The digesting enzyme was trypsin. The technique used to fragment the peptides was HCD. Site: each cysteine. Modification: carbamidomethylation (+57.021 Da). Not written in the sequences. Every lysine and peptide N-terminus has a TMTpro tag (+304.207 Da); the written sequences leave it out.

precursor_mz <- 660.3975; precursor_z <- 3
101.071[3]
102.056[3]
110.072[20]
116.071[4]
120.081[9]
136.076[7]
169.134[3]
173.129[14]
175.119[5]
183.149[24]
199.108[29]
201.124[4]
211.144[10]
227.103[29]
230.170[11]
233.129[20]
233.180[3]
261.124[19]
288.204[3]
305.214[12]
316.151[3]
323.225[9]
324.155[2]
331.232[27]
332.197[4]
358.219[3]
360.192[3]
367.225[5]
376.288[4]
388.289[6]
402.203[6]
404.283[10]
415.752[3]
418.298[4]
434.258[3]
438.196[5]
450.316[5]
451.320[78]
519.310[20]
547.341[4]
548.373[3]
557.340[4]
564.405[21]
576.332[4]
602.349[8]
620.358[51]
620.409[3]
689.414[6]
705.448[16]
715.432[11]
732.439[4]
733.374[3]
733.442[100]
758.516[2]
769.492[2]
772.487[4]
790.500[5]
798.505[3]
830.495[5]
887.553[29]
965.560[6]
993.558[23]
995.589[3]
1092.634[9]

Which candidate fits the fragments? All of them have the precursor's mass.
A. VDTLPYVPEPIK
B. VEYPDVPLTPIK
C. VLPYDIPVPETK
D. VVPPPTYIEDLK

Answer: A, VDTLPYVPEPIK. b and y ions matched in the spectrum: 12 for A, 4 for B, 2 for C and 3 for D.

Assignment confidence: confident
Peak identities:
- 102.056: immonium E
- 136.076: immonium Y
- 183.149: internal-LP-CO
- 199.108: internal-PE-CO
- 211.144: internal-LP
- 227.103: internal-PE
- 233.129: internal-PY-CO
- 261.124: internal-PY
- 305.214: cleaved tag
- 324.155: internal-PEP
- 331.232: y3²⁺
- 360.192: internal-PYV
- 376.288: a1
- 404.283: b1
- 451.320: y1
- 519.310: b2
- 564.405: y2
- 602.349: b3-H2O
- 620.358: b3
- 705.448: a4
- 715.432: b4-H2O
- 733.442: b4
- 772.487: y4-H2O
- 790.500: y4
- 830.495: b5
- 887.553: y5
- 965.560: a6
- 993.558: b6
- 1092.634: b7